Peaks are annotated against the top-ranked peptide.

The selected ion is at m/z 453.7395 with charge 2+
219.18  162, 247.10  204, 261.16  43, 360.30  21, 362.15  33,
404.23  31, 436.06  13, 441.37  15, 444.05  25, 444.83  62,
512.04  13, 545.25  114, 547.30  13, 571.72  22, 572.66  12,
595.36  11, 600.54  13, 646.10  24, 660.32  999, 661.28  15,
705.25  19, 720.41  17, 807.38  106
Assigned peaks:
| m/z | ion |
|---|---|
| 261.16 | y3 +GGK |
| 360.30 | y4 +V |
| 545.25 | y6 +GQ |
| 660.32 | y7 +D |
| 807.38 | y8 +F |
| 404.23 | y8++ |
| 247.10 | b2 +VF |
| 362.15 | b3 +D |
| 219.18 | a2 |
| 444.83 | p-H2O++ |
| 661.28 | y7 M+1 |
Possible peptides:
1. VFDGQVGGK [very high]
Modifications: none
Chemical formula: C40H63N11O13
Mass error: +4.1 ppm
Bond coverage: 5 of 8
Neutral mass: 905.464 Da

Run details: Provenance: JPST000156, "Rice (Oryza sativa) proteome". organism=Oryza sativa. Recorded for this sample: material: undifferentiated cultured cells; extract: tryptic digest; fraction: SCX fraction 2. The digesting enzyme was trypsin. Measurements were performed with LTQ Orbitrap as the instrument. Fragment m/z values are accurate only to about 0.5.